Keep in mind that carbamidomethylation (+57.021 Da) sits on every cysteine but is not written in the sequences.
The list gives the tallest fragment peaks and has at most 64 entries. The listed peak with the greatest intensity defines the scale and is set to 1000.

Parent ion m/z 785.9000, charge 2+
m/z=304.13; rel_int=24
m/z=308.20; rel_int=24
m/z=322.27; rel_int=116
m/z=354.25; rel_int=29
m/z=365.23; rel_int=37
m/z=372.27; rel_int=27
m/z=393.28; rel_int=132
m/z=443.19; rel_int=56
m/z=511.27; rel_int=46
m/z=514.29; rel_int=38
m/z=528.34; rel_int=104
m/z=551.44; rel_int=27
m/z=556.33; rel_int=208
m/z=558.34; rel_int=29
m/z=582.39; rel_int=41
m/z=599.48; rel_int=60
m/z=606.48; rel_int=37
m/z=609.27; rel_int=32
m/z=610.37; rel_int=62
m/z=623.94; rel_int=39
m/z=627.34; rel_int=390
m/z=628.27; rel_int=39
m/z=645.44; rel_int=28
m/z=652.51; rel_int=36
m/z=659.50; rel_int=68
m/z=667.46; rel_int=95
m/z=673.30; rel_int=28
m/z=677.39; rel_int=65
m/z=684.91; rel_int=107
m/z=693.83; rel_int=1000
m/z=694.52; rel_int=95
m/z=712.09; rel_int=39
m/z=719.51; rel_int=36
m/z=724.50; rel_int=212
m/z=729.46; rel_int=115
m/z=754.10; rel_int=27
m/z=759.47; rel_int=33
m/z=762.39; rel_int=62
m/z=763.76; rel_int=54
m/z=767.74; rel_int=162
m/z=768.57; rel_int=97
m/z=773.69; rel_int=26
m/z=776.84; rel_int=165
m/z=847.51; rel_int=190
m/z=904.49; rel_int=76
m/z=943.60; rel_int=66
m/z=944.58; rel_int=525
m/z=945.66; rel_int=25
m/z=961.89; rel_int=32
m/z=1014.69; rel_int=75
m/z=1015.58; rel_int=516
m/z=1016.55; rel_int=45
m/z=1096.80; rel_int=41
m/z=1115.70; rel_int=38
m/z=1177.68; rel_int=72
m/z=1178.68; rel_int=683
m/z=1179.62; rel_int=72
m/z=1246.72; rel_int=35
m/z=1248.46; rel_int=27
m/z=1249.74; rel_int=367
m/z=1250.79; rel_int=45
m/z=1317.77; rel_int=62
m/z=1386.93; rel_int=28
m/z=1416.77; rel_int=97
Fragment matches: y6 667.46; y7 724.50; y9 944.58; y10 1015.58; y11 1178.68; y12 1249.74; y13++ 693.83; y14++ 729.46; b3 322.27; b4 393.28; b5 556.33; b6 627.34; b8 847.51; b9 904.49; b11 1115.70; b12 1246.72; b13 1317.77; b14 1416.77; y3-NH3 308.20; a4 365.23; a5 528.34; a6 599.48; prec-H2O++ 776.84; b6 isotope 628.27; y9 isotope 945.66; y10 isotope 1016.55; y11 isotope 1179.62; y12 isotope 1250.79
Peptide candidates: {"IAHAYAYGGPNMAVK(+8)": 0.99}
Modified residues: a heavy SILAC label on K15 | Precursor error: +0.1 ppm | Matched intensity: 75% | Bonds covered: 12 of 14 | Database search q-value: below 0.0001 | Organism: Staphylococcus aureus | Precursor neutral mass: 1569.785 Da | Residues the ladder does not order: Y7-G8, P10-N11

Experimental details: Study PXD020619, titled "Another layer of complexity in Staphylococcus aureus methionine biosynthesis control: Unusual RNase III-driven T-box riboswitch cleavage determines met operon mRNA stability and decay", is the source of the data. The biological material was derived from Staphylococcus aureus subsp. aureus str. Newman. Protease for the digest: trypsin. The method of fragmentation was CID. Low-resolution MS/MS; allow 0.5 m/z on fragment masses.